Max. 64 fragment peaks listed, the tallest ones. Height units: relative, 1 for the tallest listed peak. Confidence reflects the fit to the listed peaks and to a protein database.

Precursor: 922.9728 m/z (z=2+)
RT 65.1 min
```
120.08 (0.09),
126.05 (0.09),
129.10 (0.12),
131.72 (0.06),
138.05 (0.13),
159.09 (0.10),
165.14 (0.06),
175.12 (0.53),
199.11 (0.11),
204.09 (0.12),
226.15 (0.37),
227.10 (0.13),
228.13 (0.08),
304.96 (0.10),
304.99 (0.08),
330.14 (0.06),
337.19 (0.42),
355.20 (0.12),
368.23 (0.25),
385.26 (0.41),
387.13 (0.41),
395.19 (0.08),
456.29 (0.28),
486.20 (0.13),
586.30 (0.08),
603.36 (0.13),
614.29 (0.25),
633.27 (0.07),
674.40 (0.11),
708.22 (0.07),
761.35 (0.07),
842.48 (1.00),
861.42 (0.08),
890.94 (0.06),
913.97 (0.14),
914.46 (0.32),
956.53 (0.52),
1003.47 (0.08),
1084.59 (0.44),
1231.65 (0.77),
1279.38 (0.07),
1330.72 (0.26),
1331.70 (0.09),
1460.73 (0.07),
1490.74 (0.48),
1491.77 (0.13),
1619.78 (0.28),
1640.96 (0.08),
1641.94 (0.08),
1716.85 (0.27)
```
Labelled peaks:
imm. F	120.08
y1	175.12
PE-CO internal	199.11
b2	226.15
PE internal	227.10
b3-H2O	337.19
b3	355.20
y3-NH3	368.23
y3	385.26
PEC(cam) internal	387.13
y4	456.29
PEC(cam)V internal	486.20
a5	586.30
y5	603.36
b5	614.29
PEC(cam)VF internal	633.27
y6	674.40
b6	761.35
y8	842.48
precursor-H2O^2	913.97
precursor-NH3^2	914.46
y9	956.53
b8	1003.47
y10	1084.59
y11	1231.65
y12	1330.72
y13	1490.74
y14	1619.78
y15	1716.85
Match: KPEC(cam)VFQNPAAFAPLR (confident)
PTMs: carbamidomethylation on C4
Monoisotopic mass: 1843.9403 Da
Precursor mass error: -5.0 ppm
Source protein: Dual specificity protein kinase TTK (Ttk, P35761)
Location: 407-422
Species: Mus musculus
Stretches of unproven order: P9-A10, P14-L15

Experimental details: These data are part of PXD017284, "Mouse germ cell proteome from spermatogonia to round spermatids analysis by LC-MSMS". The sample was obtained from Mus musculus. Experimental condition: material: male germ cells; fraction: fraction 5. Protein cleavage by trypsin. Fragmentation by HCD; spectra measured on Q Exactive HF.